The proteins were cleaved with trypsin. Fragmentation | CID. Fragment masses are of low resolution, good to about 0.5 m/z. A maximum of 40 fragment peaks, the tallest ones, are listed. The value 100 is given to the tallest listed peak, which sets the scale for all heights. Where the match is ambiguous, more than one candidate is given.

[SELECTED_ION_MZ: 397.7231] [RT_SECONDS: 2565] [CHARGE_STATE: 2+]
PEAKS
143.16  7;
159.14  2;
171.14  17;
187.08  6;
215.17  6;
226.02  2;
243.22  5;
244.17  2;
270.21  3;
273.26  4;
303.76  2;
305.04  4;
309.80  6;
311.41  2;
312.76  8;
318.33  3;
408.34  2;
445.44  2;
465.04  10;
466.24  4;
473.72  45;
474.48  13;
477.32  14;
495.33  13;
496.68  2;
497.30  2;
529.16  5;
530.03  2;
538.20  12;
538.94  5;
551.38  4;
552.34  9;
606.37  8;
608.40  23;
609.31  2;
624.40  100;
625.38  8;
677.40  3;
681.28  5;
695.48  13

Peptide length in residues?
Length: 8 residues.

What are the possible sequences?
{"VAFTATGK": 0.95}

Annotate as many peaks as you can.
a2 (143.16) | b2 (171.14) | y2-NH3 (187.08) | y6++ (312.76) | b3 (318.33) | y5 (477.32) | y6-H2O (606.37) | y6 (624.40) | y6 13C (625.38) | y7-H2O (677.40) | y7 (695.48)

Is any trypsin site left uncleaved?
No missed cleavages.

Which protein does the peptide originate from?
Polyisoprenoid-binding protein (B9G79_13575, A0A1Z3NAR4, Bdellovibrio bacteriovorus), residues 152 to 159.

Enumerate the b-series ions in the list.
b2 and b3.